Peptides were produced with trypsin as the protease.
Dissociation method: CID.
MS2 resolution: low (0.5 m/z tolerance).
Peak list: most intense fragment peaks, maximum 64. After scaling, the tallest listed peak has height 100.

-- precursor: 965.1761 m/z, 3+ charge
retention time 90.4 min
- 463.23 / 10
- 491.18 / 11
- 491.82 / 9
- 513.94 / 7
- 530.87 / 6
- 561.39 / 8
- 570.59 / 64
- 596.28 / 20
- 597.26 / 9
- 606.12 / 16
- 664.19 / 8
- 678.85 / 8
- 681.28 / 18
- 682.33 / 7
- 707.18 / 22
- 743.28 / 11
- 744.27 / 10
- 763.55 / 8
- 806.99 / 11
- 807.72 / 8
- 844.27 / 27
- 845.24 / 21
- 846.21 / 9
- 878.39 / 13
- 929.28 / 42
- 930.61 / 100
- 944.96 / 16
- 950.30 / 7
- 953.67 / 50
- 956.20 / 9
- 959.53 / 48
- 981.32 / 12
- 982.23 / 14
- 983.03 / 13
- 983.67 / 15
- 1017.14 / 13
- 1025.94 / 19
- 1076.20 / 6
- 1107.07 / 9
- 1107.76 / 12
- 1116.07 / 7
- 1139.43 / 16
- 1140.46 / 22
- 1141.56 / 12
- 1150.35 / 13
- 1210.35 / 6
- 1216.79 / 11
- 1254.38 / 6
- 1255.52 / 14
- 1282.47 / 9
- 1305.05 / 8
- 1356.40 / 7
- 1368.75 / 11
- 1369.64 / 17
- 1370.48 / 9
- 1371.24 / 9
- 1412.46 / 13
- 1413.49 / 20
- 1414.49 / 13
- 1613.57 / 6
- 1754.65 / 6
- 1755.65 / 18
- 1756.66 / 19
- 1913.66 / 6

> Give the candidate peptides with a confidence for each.
  (tmt)-GPLVFGEPIAASLGTDGTHYW(diox)SK(tmt) (prob. 90%)

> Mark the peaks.
y7^2 or b9^2 570.59
b7 929.28
y4 844.27
y19-18^2 1140.46
b4 596.28
b19^2 1025.94
y3 681.28
y7 1139.43
y21^2 1255.52
y10 1412.46
b16^2 or y14^2 878.39
y5 981.32
b12 1368.75
b5 743.28
y5^2 491.18
y12^2 806.99
y2 463.23
b4 iso1 597.26
b20^2 1107.07
y11^2 763.55
y3-17 664.19
y3 iso1 682.33
y18^2 1076.20
y8 1254.38
y14 1754.65

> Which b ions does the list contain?
b4, b5, b7, b12, b19 and b20.

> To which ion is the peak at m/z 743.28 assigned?
What appears at m/z 743.28 is b5, namely the first 5 residues (GPLVF), charge 1+.